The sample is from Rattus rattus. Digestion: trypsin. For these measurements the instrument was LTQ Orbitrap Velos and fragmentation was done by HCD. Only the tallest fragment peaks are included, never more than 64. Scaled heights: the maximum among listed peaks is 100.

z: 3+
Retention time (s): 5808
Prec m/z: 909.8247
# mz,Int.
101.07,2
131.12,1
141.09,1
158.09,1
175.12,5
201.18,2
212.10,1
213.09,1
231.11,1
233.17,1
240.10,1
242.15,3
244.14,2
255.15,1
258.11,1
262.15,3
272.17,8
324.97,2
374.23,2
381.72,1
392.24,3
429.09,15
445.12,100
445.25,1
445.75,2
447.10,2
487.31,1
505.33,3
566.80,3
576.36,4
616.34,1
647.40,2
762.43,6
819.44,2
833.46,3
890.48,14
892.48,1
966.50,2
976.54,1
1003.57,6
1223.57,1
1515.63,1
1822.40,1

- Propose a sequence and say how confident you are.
    [+304.2054]-SLAADAGLLQFLQEFSQQTISR, 0.99

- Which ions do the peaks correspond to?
  m/z 101.07: Q immonium
m/z 158.09: y_1-NH3
m/z 175.12: y_1
m/z 242.15: int AGL
m/z 244.14: y_2-H2O
m/z 258.11: int AAD
m/z 262.15: y_2
m/z 392.24: b_1
m/z 487.31: b_2-H2O
m/z 505.33: b_2
m/z 576.36: b_3
m/z 647.40: b_4
m/z 762.43: b_5
m/z 819.44: y_7
m/z 833.46: b_6
m/z 890.48: b_7
m/z 966.50: y_8
m/z 1003.57: b_8
m/z 1223.57: y_10

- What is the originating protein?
  WASH complex subunit 2 (Washc2, Q80X08, Rattus norvegicus), residues 35 to 56; the same sequence is also encoded elsewhere (other genes: 1).